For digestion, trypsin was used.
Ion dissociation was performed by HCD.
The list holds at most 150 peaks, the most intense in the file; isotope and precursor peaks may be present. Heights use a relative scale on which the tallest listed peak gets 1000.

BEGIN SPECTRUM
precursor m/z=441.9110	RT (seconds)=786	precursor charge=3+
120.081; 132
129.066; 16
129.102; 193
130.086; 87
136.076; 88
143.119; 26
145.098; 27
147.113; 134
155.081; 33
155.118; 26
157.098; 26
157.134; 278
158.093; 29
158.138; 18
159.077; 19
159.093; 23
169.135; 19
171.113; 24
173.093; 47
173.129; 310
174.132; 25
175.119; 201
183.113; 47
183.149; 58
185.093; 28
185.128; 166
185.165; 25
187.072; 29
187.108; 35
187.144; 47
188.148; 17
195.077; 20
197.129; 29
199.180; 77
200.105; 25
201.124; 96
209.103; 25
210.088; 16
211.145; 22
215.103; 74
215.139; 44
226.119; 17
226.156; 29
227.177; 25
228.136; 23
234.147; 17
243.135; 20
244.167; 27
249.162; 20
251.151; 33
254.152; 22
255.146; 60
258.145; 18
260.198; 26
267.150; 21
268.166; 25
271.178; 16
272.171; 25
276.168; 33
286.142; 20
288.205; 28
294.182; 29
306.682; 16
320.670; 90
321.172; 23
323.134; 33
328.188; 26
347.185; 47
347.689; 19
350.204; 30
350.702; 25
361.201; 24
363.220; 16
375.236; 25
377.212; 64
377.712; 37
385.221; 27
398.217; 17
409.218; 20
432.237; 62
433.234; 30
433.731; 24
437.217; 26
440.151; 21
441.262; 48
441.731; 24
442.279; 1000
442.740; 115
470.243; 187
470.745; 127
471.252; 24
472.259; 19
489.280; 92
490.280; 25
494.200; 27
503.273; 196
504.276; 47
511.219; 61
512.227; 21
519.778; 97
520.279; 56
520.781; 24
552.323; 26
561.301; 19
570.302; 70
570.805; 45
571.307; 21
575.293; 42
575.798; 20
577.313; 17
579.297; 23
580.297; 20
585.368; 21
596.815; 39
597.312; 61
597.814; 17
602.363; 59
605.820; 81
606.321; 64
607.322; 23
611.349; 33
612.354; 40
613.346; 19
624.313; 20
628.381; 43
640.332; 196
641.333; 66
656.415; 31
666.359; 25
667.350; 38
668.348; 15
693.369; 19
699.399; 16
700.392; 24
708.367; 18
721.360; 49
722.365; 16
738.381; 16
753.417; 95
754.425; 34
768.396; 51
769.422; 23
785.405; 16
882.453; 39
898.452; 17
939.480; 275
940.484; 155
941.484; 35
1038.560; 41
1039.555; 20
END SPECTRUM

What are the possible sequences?
LATVGELHAAWR - 99%

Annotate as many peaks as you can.
internal TV-CO 173.13
a2 157.13
y8 939.48
y1 175.12
y5 640.33
y4 503.27
internal VG-CO 129.10
y8^2 470.24
b2 185.13
y8 iso1 940.48
y8^2 iso1 470.75
y9^2 519.78
internal TV 201.12
y6 753.42
y5^2 320.67
y11^2 605.82
y10^2 570.30
y5 iso1 641.33
y6^2 377.21
y11^2 iso1 606.32
y3 432.24
y11-NH3^2 597.31
y9^2 iso1 520.28
internal TV-H2O 183.11
internal AT 173.09
y4 iso1 504.28
y10^2 iso1 570.81
internal EL-CO 215.14
y11-H2O^2 596.82
y7 882.45
y6^2 iso1 377.71
y8 iso2 941.48
y6 iso1 754.43
internal AT-H2O 155.08
internal LH 251.15
y1-NH3 158.09
internal GE 187.07
internal AT-CO 145.10
internal GELH 437.22
internal VG 157.10
internal HA 209.10
b3-H2O 268.17
internal TV-CO iso1 174.13
y2 361.20
y9^2 iso2 520.78
immonium W 159.09
y5^2 iso1 321.17
y10^2 iso2 571.31
internal VGE 286.14
internal EL 243.14
internal GE-CO 159.08
y10-H2O^2 561.30
internal TVG 258.15
a2 iso1 158.14
y11-NH3^2 iso1 597.81

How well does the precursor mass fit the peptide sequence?
The theoretical value, m/z 441.9104, yields a relative error of +1.2 ppm.

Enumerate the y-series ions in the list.
y1, y2, y3, y4, y5, y6, y7, y8, y9, y10 and y11.

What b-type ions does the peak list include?
b2.

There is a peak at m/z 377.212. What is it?
Identity of m/z 377.212: y6^2 - the last 6 residues (LHAAWR), charge 2+.